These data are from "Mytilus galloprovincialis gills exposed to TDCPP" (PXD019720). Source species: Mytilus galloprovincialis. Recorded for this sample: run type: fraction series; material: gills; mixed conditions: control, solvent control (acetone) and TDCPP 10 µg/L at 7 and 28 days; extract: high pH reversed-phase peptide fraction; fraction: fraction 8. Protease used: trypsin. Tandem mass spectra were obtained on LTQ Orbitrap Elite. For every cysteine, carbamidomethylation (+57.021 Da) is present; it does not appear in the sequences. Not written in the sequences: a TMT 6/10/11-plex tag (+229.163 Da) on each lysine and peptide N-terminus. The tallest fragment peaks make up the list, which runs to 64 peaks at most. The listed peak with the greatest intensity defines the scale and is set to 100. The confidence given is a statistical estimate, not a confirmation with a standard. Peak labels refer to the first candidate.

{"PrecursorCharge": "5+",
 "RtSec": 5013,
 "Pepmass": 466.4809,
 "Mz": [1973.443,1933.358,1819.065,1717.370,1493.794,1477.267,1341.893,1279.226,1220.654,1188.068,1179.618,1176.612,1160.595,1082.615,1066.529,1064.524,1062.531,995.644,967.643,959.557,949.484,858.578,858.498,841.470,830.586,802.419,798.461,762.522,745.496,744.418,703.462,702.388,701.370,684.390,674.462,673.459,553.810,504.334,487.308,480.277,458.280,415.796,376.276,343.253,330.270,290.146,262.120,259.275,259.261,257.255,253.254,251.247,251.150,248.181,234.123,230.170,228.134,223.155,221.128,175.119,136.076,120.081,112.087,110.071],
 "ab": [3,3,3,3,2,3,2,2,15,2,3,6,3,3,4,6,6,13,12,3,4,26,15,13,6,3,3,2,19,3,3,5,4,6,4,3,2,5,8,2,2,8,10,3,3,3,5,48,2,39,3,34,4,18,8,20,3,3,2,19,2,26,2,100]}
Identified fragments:
mz,ion
175.119,y1 +R
290.146,y2 +D
858.498,y5 +PNK
959.557,y6 +T
480.277,y6++
553.810,y7++ +F
1220.654,y8 +N
745.496,b3 +KGT
858.578,b4 +I
995.644,b5 +H
744.418,y4-NH3
841.470,y5-NH3
830.586,a4
967.643,a5
223.155,internal IH-CO
228.134,internal LN
234.123,internal NF-CO
251.150,internal IH
262.120,internal NF
684.390,internal PNKD
110.071,imm(H)
112.087,imm(R-NH3)
120.081,imm(F)
230.170,whole tag
Suggested sequence: KGTIHLNFTPNKDR (high, 99%)
Chemical formula: C96[13C]12H177N26[15N]3O27
Precursor error: -0.0 ppm
Residues the ladder does not order: K1-T3, P10-K12